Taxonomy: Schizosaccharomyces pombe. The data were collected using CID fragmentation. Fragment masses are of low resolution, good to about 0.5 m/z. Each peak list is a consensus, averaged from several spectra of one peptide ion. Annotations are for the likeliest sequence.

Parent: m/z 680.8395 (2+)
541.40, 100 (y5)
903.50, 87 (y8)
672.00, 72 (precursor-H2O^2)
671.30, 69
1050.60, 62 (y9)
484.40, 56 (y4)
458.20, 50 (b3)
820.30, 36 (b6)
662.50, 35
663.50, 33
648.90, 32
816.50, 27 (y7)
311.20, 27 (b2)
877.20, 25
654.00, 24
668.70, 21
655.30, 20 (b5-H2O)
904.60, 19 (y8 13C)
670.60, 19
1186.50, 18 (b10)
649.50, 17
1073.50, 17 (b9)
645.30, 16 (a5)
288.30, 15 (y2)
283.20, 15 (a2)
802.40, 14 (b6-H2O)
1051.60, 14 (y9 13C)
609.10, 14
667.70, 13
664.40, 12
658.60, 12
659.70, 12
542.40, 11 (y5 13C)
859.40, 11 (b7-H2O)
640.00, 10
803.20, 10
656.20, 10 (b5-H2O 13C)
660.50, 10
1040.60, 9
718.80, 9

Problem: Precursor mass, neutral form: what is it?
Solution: The calculation (m/z − 1.00728) × 2 returns 1359.664 Da.

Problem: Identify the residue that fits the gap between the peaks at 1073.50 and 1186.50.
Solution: The two peaks differ by 113.00; this matches leucine or isoleucine (L/I), residue mass 113.08.

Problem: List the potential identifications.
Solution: M[+15.9949]YFSQFGPVLR (near certain, 99%)

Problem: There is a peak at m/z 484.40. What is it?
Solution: Ion: y4. m/z: 484.40. Corresponds to the last 4 residues (PVLR), charge 1+.

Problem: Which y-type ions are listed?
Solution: y2, y4, y5, y7, y8 and y9.

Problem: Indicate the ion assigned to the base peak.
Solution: The peak at m/z 541.40 is the ion y5, which here means the last 5 residues (GPVLR), charge 1+.